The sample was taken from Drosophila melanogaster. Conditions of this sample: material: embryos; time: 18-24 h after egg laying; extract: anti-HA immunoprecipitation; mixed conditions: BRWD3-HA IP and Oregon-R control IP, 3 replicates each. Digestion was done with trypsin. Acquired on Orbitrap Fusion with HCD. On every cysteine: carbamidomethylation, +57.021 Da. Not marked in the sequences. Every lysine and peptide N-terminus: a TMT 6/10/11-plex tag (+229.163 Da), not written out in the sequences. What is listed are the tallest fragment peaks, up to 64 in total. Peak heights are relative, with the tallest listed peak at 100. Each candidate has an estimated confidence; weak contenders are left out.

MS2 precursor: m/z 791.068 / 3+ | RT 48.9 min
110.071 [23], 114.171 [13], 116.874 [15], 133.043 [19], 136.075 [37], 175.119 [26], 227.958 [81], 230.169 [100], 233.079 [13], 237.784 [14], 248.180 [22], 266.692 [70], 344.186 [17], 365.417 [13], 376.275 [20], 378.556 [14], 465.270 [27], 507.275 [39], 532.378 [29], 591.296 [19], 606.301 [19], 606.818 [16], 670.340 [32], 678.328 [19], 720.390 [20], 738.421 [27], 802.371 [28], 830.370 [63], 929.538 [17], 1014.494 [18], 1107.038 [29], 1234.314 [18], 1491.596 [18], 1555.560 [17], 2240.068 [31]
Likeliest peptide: GGYYCIAQNGEGQPDKR, probability 0.90
Cleavages seen: 7 of 16
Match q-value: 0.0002
From protein: Protein amalgam (Ama, P15364)
Location: 204-220
Species: Drosophila melanogaster
Measured neutral mass: 2370.182 Da
Residues whose order the peaks leave open: G1-Y3, I6-A7, Q8-E11, G12-D15
Fragment assignments:
* 133.04 = immonium C(cam)
* 136.08 = immonium Y
* 175.12 = y1
* 230.17 = whole tag
* 266.69 = y2++
* 465.27 = y6++
* 507.28 = b3
* 532.38 = y2
* 606.82 = y9-NH3++
* 670.34 = b4
* 802.37 = a5
* 830.37 = b5
* 929.54 = y6
* 1014.49 = b7